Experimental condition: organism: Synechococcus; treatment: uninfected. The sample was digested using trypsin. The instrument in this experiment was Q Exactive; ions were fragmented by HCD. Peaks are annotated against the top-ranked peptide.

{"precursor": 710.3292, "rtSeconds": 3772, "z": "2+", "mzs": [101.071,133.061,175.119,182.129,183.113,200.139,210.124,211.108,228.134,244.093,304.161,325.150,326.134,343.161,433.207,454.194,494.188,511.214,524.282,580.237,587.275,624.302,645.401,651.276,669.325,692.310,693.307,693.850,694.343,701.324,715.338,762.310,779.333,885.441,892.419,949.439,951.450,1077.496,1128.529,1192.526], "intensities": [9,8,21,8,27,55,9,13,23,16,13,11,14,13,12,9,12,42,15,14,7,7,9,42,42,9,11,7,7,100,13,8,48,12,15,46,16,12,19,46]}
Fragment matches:
mz,ion
701.324,precursor-H2O++
200.139,a2+
779.333,y6+
1192.526,y10+
949.439,y8+
511.214,b5-NH3+
651.276,y5+
228.134,b2+
175.119,y1+
1128.529,y10-CH4SO+
244.093,internal DQ
892.419,y7+
326.134,b3-NH3+
580.237,y4+
343.161,b3+
304.161,y2+
715.338,y6-CH4SO+
211.108,b2-NH3+
885.441,y8-CH4SO+
433.207,y3+
1077.496,y9+
325.150,b3-H2O+
210.124,b2-H2O+
101.071,a1+
454.194,b4-NH3+
762.310,y6-NH3+
587.275,y5-CH4SO+
624.302,b6-NH3+
Top hit: QVDQGLQAM(+15.99)EER, probability 0.99
PTMs: oxidation on M9 | Formula: C56H94N18O23S | Theoretical neutral mass: 1418.6460 Da | Error: -1.5 ppm | Intensity explained: 79% | Backbone bonds with an ion: 10 of 11 | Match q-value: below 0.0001